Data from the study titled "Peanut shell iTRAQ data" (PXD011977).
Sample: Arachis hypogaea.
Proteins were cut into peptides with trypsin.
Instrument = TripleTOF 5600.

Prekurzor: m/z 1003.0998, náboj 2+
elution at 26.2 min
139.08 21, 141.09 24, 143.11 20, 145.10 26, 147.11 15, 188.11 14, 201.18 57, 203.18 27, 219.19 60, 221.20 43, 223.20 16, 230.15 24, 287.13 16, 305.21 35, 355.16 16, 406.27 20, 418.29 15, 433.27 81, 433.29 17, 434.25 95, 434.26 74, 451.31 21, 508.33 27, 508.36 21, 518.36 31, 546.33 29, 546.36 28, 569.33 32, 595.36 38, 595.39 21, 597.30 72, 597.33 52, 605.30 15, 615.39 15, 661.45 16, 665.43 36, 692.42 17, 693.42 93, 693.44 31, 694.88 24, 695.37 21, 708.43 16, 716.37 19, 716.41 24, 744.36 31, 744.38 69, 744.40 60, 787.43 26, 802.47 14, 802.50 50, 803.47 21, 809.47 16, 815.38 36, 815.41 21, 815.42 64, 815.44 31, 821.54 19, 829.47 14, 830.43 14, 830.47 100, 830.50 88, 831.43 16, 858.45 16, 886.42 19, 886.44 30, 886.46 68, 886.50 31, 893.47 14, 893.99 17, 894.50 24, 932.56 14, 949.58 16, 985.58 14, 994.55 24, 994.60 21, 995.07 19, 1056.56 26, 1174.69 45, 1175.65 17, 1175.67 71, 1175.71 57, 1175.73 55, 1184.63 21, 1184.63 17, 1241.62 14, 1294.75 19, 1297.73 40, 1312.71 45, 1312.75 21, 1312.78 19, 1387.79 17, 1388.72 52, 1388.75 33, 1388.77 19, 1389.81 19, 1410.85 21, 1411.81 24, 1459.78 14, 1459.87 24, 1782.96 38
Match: [+304.2054]-QLFHPEQLISGK[+304.2054] [high]
Modifications: an iTRAQ 8-plex tag on the N-terminus and an iTRAQ 8-plex tag on K12; Formula: C78[13C]14H149N23[15N]2O24; Share of listed intensity explained: 20%; Bonds covered: 8 of 11; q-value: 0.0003; Measured neutral mass: 2004.185 Da
Peak identities: 433.27 -> b1+, 518.36 -> a2+, 546.36 -> b2+, 595.36 -> y3+, 665.43 -> a3+, 693.42 -> b3+, 821.54 -> y5+, 830.47 -> b4+, 932.56 -> y6-NH3+, 1056.56 -> b6+, 1175.71 -> y8+, 1184.63 -> b7+, 1294.75 -> y9-H2O+, 1297.73 -> b8+, 1312.75 -> y9+